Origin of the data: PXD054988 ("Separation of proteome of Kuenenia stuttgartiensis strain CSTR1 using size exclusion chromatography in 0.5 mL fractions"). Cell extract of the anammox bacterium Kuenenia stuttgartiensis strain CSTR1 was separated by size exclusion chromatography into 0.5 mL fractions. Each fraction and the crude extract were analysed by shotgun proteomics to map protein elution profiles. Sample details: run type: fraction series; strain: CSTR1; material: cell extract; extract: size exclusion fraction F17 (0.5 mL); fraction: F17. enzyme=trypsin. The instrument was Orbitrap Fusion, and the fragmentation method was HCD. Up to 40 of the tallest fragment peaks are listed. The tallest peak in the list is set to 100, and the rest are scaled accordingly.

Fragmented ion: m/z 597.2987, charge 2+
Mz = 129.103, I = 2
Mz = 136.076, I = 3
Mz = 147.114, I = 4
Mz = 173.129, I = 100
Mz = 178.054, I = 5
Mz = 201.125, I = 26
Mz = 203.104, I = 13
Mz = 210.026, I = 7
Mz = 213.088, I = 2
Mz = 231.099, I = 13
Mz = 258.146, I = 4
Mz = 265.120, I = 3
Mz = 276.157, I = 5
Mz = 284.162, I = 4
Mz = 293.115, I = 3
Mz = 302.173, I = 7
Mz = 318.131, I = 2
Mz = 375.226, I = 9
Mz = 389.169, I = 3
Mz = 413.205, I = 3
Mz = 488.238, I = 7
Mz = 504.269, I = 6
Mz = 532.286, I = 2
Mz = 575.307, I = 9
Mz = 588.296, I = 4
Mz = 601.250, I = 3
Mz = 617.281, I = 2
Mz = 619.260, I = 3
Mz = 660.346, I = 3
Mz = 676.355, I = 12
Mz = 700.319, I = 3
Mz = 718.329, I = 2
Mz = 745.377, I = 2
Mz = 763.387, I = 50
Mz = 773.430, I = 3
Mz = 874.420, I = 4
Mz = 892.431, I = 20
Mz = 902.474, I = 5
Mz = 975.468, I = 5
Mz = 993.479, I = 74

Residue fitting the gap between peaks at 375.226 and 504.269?
The peaks are 129.043 apart, matching glutamate (E) with residue mass 129.043.

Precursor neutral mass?
By the relation M = (m/z − 1.00728) × 2, M is 1192.583 Da.

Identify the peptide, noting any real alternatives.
{"SITESTAEVEK": "99%"}

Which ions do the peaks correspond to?
y1-H2O (129.10) | y1 (147.11) | a2 (173.13) | b2 (201.13) | int(TE-CO) (203.10) | int(TE-H2O) (213.09) | int(TE) (231.10) | y2-H2O (258.15) | y2 (276.16) | b3-H2O (284.16) | b3 (302.17) | int(TES) (318.13) | y3 (375.23) | int(ESTA) (389.17) | b4-H2O (413.21) | y9-H2O++ (488.24) | y4 (504.27) | y5 (575.31) | p-H2O++ (588.30) | y6 (676.36) | y7-H2O (745.38) | y7 (763.39) | y8-H2O (874.42) | y8 (892.43) | y9-H2O (975.47) | y9 (993.48)

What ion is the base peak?
You are looking at a2 at m/z 173.129, which corresponds to the first 2 residues (SI), charge 1+, minus CO.

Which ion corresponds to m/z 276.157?
Assignment for m/z 276.157: y2, i.e. the last 2 residues (EK), charge 1+.